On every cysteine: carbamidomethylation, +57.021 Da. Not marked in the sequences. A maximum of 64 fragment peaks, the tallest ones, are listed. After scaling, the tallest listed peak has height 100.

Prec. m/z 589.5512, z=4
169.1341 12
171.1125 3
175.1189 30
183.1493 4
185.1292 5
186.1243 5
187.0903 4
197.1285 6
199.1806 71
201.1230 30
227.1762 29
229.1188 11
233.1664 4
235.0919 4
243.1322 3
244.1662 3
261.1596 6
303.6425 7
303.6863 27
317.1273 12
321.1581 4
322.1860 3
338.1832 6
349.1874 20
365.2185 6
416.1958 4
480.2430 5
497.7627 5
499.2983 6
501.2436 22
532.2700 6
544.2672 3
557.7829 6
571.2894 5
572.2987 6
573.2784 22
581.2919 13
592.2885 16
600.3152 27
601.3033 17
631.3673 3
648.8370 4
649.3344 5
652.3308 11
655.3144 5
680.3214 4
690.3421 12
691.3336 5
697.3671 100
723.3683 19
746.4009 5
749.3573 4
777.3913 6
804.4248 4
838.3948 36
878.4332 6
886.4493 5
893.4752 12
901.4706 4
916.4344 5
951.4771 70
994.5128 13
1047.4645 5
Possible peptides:
  DIGKYTVHEASLVNMPVYYR, probable, 90%
Theoretical neutral mass: 2354.1729 Da; Mass error: +1.2 ppm; Bonds covered: 8 of 19; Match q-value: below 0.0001; Protein match: Sugar-phosphatase (yidA, A0AAX1K5X3); Residues: 121-140; Organism: Streptococcus mutans; Measured neutral mass: 2354.176 Da; Residues the ladder does not order: D1-I2, G3-A10, L12-M15
What each peak is:
y5: 697.3671
y1: 175.1189
a2: 201.1230
y4: 600.3152
y3: 501.2436
y5(2+): 349.1874
b11(2+): 601.3033
b11-H2O(2+): 592.2885
b2: 229.1188
b16(2+): 878.4332
y2: 338.1832
b10(2+): 557.7829
b12-H2O(2+) 13C: 649.3344
b12-H2O(2+): 648.8370
y2-NH3: 321.1581

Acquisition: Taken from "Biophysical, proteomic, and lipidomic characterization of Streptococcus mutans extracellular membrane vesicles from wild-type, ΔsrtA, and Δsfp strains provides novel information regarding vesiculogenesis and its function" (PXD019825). Sample from Streptococcus mutans serotype C. Conditions of this sample: material: cytoplasmic membrane; medium: Terleckyj defined medium; genotype: wild type. Proteolytic enzyme: trypsin. MS used: Q Exactive HF.